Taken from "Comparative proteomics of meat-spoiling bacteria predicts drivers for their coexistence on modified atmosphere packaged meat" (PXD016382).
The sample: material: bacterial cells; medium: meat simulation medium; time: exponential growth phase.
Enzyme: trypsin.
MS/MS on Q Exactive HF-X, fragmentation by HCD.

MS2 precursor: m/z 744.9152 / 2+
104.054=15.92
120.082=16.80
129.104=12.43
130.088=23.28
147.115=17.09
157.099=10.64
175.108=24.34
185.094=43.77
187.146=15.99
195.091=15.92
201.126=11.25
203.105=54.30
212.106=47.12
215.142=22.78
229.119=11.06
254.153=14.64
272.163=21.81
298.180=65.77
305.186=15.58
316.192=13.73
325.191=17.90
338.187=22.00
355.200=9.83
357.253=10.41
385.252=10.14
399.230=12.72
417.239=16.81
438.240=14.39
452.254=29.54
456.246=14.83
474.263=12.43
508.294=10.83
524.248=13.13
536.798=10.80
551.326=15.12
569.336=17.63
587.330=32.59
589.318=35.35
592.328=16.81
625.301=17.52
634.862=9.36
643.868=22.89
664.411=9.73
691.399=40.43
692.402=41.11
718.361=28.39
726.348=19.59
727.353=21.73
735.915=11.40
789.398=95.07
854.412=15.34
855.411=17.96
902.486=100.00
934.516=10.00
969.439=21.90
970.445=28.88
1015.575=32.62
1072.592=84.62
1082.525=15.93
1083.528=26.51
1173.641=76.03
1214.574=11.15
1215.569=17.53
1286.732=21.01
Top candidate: TTLTGLIAEHFGTK [secure, 99%]
PTMs: none
Formula: C67H109N17O21
Explained intensity: 66%
Bonds covered: 11 of 13
Precursor neutral mass: 1487.816 Da
Marked peaks: 120.08 = imm F | 129.10 = y1-H2O | 130.09 = y1-NH3 | 147.12 = y1 | 175.11 = a2 | 185.09 = b2-H2O | 187.15 = int TL-CO | 203.11 = b2 | 215.14 = int TL | 254.15 = int LTG-H2O | 272.16 = int LTG | 298.18 = b3-H2O | 305.19 = y3 | 316.19 = b3 | 385.25 = int LTGL | 399.23 = b4-H2O | 417.24 = b4 | 452.25 = y4 | 456.25 = b5-H2O | 474.26 = b5 | 508.29 = y9 2+ | 536.80 = y10 2+ | 569.34 = b6-H2O | 587.33 = y11 2+ | 589.32 = y5 | 634.86 = y12-H2O 2+ | 643.87 = y12 2+ | 718.36 = y6 | 735.92 = precursor-H2O 2+ | 789.40 = y7 | 902.49 = y8 | 1015.58 = y9 | 1072.59 = y10 | 1173.64 = y11 | 1286.73 = y12
Probable second peptide in the scan: GHIGLNVPNIMLDQTTGEYR, 3+, precursor 743.38. Ions: 195.09 = b2 | 338.19 = y2 | 592.33 = b6 | 625.30 = y5 | 691.40 = b7 | 726.35 = y6 | 854.41 = y7 | 969.44 = y8 | 1082.53 = y9